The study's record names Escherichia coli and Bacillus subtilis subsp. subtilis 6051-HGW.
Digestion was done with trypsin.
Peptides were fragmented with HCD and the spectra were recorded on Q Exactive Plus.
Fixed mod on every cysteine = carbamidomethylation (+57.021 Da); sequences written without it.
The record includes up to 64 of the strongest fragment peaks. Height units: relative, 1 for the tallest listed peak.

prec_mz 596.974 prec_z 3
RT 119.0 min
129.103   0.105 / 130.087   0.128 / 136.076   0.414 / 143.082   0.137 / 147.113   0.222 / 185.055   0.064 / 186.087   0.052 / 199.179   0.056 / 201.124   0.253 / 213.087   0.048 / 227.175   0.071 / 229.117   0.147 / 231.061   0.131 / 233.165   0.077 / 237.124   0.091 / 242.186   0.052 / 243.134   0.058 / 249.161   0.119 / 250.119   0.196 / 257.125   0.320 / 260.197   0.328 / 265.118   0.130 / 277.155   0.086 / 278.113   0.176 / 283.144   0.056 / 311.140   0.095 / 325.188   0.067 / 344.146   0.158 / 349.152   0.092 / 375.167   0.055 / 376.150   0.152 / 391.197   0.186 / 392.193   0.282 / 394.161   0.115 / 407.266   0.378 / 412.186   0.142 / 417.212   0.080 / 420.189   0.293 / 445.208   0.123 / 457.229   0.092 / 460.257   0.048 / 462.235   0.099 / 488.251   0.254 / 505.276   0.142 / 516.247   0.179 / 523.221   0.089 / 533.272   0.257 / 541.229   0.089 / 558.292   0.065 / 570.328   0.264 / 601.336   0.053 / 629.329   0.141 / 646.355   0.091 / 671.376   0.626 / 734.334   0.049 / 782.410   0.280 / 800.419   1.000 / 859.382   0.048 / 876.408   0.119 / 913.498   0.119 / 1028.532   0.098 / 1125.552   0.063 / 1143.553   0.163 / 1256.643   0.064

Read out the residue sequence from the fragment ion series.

The precursor at m/z 596.974, charge 3+, has a neutral mass of 1787.900 Da.

For the y series, read from the C-terminus and start from water plus a proton (19.018):
y1 147.113: +128.095 = K
y2 260.197: +113.084 = L/I
y3 407.266: +147.069 = F
y4 570.328: +163.062 = Y
y5 671.376: +101.048 = T
y6 800.419: +129.043 = E
y7 913.498: +113.079 = L/I
y8 1028.532: +115.034 = D
y9 1143.553: +115.021 = D
y10 1256.643: +113.090 = L/I
From the last y ion to the intact peptide (MH+): 532.26 = an unread stretch

b-ion ladder, read starting at the N-terminus, from a single proton (1.007):
b2 143.082: +142.075 = perhaps A + A
b3 257.125: +114.043 = N
b4 420.189: +163.064 = Y
b5 533.272: +113.083 = L/I
b6 646.355: +113.083 = L/I
b8 876.408: +230.053 = perhaps D + D

These singly charged ions give only part of the sequence: <142.075>NYLLDDLETYFLK. L stands for leucine or isoleucine, which have the same mass.

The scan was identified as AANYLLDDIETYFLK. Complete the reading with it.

The gap of 142.075 is AA, calculated 142.074.
The whole peptide comes to 1787.898 Da, against 1787.900 measured.

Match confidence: 0.99
Fragment matches: y6 at 800.419 | y5 at 671.376 | Y immonium at 136.076 | y3 at 407.266 | y2 at 260.197 | b3 at 257.125 | b4 at 420.189 | a4 at 392.193 | y6-H2O at 782.410 | y4 at 570.328 | b5 at 533.272 | LD-CO internal at 201.124 | y1 at 147.113 | NY-CO internal at 250.119 | NYL internal at 391.197 | b5-NH3 at 516.247 | NY internal at 278.113 | y9 at 1143.553 | LDD internal at 344.146 | ETY-H2O internal at 376.150 | LD internal at 229.117 | TYF internal at 412.186 | a5 at 505.276 | b6-NH3 at 629.329 | b2 at 143.082 | DD internal at 231.061 | TY internal at 265.118 | y1-NH3 at 130.087 | b8 at 876.408 | y7 at 913.498 | ETY internal at 394.161 | y1-H2O at 129.103 | ANYL internal at 462.235 | y8 at 1028.532 | YF internal at 311.140 | LLDD internal at 457.229 | ANY internal at 349.152 | TY-CO internal at 237.124 | b6 at 646.355 | ETYF internal at 541.229 | y4-NH3++ at 277.155 | LL internal at 227.175 | y10 at 1256.643 | y9-H2O at 1125.552 | IE internal at 243.134 | YF-CO internal at 283.144 | LL-CO internal at 199.179 | AN internal at 186.087 | y2-H2O at 242.186 | b8-NH3 at 859.382